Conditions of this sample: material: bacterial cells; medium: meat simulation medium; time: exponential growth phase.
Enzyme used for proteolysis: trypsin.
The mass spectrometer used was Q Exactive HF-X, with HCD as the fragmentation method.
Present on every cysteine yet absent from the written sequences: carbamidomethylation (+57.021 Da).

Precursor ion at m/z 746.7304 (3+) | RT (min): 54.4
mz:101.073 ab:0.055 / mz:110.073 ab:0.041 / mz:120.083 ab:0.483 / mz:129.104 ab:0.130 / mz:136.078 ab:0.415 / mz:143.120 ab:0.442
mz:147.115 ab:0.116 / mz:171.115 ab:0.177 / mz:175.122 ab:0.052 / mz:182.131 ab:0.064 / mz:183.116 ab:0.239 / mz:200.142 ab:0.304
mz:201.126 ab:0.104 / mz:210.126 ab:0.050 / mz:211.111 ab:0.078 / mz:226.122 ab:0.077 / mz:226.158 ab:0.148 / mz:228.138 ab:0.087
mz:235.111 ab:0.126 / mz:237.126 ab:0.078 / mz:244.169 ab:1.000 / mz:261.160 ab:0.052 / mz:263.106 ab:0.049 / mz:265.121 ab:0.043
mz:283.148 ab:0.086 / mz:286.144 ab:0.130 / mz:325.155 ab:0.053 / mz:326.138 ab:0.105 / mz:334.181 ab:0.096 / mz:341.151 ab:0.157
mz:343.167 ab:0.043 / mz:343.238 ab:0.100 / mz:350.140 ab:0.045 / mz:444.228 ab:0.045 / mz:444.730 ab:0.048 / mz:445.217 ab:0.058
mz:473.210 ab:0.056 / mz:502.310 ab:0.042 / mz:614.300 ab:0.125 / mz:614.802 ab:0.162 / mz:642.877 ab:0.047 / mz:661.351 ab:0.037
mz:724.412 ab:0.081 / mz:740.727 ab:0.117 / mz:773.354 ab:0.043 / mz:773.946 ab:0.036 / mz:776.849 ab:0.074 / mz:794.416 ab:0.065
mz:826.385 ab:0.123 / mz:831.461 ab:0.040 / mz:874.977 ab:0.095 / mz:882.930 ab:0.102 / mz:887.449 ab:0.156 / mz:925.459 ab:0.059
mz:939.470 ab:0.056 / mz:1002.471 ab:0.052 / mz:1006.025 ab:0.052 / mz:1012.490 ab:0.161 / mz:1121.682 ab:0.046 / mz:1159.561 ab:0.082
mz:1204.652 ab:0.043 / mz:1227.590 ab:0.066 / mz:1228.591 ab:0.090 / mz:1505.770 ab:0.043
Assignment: QVDFSDVYYTSHQVILVPK
Confidence: high
Other candidates: none close
Elemental formula: C104H156N24O31
Monoisotopic mass: 2237.1368 Da
Matched intensity: 61%
Cleavages seen: 11 of 18
Measured neutral mass: 2237.169 Da
What each peak is: 244.169: y2 | 120.083: immonium F | 136.078: immonium Y | 200.142: a2 | 226.158: y2-H2O | 129.104: y1-H2O | 235.111: FS internal | 826.385: b14-H2O²⁺ | 740.727: prec-H2O³⁺ | 147.115: y1 | 326.138: b3-NH3 | 882.930: b15-H2O²⁺ | 343.238: y3 | 874.977: y15²⁺ | 228.138: b2 | 724.412: y12²⁺ | 237.126: YT-CO internal | 211.111: b2-NH3 | 776.849: b13-H2O²⁺ | 473.210: b4-NH3 | 939.470: b16-H2O²⁺ | 101.073: a1 | 325.155: b3-H2O | 1006.025: y17²⁺ | 210.126: b2-H2O | 263.106: DF internal | 642.877: y11²⁺ | 1121.682: y10 | 350.140: DFS internal | 773.354: b7-H2O | 265.121: YT internal | 343.167: b3 | 502.310: y9-NH3²⁺ | 110.073: immonium H | 831.461: y14²⁺ | 773.946: y13²⁺
Another precursor seems to contribute: GIYFSMYELQNK [z=2] - 171.115: b2 | 261.160: y2 | 334.181: b3 | 794.416: y6 | 925.459: y7 | 1012.490: y8 | 1159.561: y9